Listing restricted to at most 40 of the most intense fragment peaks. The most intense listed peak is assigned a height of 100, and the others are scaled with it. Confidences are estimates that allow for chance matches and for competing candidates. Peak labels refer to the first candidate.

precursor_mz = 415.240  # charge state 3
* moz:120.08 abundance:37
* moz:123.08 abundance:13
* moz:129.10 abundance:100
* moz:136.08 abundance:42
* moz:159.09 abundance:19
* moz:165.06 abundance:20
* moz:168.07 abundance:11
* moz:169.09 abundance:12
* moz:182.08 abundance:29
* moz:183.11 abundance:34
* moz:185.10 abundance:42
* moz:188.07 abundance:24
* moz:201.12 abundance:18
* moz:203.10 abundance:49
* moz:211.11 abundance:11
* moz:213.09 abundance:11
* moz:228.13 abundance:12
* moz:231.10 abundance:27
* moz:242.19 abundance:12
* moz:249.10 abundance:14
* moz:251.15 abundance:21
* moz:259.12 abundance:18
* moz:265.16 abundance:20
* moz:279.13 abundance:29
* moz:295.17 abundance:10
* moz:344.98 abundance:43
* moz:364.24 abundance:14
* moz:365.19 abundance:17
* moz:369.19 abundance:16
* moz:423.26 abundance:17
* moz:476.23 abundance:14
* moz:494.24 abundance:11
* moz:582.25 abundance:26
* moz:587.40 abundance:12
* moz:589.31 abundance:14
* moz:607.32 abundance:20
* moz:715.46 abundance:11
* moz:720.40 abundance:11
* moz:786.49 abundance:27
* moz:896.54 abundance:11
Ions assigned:
ion	m/z
Y immonium	136.08
y_1	182.08
a_2	203.10
b_2-18	213.09
b_2	231.10
y_2	295.17
int HLI	364.24
int VQH	365.19
y_3	423.26
int EVQH	494.24
y_6	786.49
Call: TEVQHLIKLY, probability 99%
PTMs: none
Elemental formula: C58H94N14O16
Theoretical neutral mass: 1242.6972 Da
Intensity explained: 28%
Backbone bonds with an ion: 5 of 9
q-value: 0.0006
Protein match: Peroxisome assembly protein 12 (PEX12, O00623)
Measured neutral mass: 1242.698 Da

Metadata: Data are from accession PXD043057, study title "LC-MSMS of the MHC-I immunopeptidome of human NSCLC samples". Species of origin: Homo sapiens. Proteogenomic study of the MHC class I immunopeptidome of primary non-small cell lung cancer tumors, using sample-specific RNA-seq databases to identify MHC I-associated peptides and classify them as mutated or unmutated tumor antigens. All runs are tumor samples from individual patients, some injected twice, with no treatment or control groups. Conditions of this sample: material: lung tumor tissue; clinical group: non-small cell lung carcinoma; extract: MHC class I immunoprecipitation (W6/32), eluted peptides. No protease step here; the peptides were measured undigested. Data were collected on orbitrap.